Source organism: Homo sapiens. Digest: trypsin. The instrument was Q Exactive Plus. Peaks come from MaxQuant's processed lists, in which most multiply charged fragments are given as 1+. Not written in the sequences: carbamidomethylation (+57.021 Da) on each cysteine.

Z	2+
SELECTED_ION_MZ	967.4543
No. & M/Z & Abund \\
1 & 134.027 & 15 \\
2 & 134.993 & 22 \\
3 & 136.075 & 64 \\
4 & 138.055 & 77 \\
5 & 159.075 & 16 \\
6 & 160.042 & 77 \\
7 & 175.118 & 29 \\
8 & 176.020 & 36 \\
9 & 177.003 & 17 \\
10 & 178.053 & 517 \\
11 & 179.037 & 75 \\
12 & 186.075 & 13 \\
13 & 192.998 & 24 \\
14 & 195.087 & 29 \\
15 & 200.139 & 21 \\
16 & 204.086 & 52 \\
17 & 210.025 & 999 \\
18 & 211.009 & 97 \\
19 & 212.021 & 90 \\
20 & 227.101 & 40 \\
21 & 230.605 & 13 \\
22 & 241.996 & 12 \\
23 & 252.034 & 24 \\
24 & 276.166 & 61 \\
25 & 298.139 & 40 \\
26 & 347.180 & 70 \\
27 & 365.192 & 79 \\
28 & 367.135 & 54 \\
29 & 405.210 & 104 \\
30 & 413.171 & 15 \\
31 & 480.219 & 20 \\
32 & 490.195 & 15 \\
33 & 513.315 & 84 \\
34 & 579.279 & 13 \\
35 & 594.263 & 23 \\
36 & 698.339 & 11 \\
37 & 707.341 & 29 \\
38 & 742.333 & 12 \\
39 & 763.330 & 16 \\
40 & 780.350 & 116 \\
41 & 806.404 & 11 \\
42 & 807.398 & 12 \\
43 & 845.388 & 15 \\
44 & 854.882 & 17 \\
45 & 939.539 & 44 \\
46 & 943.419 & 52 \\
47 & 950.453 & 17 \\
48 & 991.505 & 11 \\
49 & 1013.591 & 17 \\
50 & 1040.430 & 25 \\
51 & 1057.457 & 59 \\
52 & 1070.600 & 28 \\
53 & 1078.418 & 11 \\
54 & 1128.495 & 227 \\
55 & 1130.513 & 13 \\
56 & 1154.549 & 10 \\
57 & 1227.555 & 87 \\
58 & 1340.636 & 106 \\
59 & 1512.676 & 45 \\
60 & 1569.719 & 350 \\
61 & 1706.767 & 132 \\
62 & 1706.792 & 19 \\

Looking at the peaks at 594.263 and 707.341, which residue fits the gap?
The residue mass of leucine or isoleucine (L/I) is 113.084, which matches the gap of 113.078.

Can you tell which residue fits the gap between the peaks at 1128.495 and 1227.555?
The step is 99.060; valine (V) has residue mass 99.068 and matches it.

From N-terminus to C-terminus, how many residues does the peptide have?
It has 17 residues.

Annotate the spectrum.
175.118 y_1+ +R, 276.166 y_2+ +T, 405.210 y_3+ +E, 780.350 y_6+ +PYD, 943.419 y_7+ +Y, 1057.457 y_8+ +N, 1128.495 y_9+ +A, 1227.555 y_10+ +V, 1340.636 y_11+ +L, 1512.676 y_13+ +GD, 1569.719 y_14+ +G, 1706.767 y_15+ +H, 365.192 b_3+ +NLH, 594.263 b_6+ +GGD, 707.341 b_7+ +L, 806.404 b_8+ +V, 991.505 b_10+ +AN, 1154.549 b_11+ +Y, 763.330 y_6-NH3+, 1040.430 y_8-NH3+, 845.388 y_15-NH3++, 347.180 b_3-H2O+, 200.139 a_2+, 367.135 internal-HGGD, 136.075 imm. Y

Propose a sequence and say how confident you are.
NLHGGDLVANYPYDETR (prob. 99%)

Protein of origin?
Carboxypeptidase E (CPE, P16870), residues 246 to 262.

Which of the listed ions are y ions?
y1, y2, y3, y6, y7, y8, y9, y10, y11, y13, y14 and y15.

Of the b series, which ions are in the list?
b3, b6, b7, b8, b10 and b11.

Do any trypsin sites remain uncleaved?
None present.